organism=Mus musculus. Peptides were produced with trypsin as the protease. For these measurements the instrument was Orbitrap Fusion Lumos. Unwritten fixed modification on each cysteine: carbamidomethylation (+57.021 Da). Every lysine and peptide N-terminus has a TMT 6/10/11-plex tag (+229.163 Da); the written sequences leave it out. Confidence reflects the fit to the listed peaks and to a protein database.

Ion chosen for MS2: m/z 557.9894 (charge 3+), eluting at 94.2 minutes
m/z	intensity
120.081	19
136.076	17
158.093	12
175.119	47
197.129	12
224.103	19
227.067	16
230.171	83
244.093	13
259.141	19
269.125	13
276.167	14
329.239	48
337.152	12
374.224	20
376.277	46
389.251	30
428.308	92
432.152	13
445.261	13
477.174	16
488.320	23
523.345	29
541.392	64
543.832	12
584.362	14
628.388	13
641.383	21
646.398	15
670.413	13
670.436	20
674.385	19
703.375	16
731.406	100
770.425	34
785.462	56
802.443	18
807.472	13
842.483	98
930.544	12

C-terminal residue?
The residue is arginine (R).

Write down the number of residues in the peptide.
Peptide length = 14 residues.

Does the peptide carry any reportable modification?
No, none to report.

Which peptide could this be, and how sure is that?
{"VVIEDGVGDAVLTR": "very strong, 99%"}

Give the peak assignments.
y1 at 175.119 | y2 at 276.167 | y3 at 389.251 | y4 at 488.320 | y6 at 674.385 | y7 at 731.406 | b1 at 329.239 | b2 at 428.308 | b3 at 541.392 | b4 at 670.436 | b5 at 785.462 | b6 at 842.483 | y1-NH3 at 158.093 | y2-NH3 at 259.141 | GDA internal at 244.093 | tag ion at 230.171

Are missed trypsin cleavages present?
None were missed.

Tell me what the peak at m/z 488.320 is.
The peak at m/z 488.320 is assigned to y4, which represents the last 4 residues (VLTR), charge 1+.

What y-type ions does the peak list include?
y1, y2, y3, y4, y6 and y7.

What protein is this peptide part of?
Complement C3 (C3, P01027), residues 292 to 305.